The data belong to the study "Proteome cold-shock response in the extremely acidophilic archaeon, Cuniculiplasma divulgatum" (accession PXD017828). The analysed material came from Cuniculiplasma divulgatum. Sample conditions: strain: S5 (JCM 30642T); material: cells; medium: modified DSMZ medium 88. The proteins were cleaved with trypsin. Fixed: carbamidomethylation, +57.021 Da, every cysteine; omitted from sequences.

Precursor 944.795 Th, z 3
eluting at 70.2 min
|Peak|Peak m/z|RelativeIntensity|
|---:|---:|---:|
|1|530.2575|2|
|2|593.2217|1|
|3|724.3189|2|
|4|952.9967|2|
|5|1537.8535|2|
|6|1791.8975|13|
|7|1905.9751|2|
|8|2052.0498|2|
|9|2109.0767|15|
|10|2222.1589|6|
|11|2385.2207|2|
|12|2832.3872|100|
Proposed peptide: SGDSTYLGFIPDGSLVHNIETVPGDGGK
Assignment confidence: 90%
Other contenders: none
PTMs: none
Chemical formula: C124H190N32O44
Monoisotopic mass: 2831.3614 Da
Bonds covered: 7 of 27
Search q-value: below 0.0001
From protein: 50S ribosomal protein L2 (CPM_1567, A0A1N5W034)
Position in protein: 86-113
Organism: Cuniculiplasma divulgatum
Observed mass: 2831.363 Da
Order taken from the database: S1-T5, P11-V22, P23-K28
Fragment assignments: y(6)+ (530.26) | b(6)-H2O+ (593.22) | b(7)+ (724.32) | y(19)++ (953.00) | y(18)+ (1791.90) | y(20)+ (2052.05) | y(21)+ (2109.08) | y(22)+ (2222.16) | y(23)+ (2385.22) | prec+ (2832.39)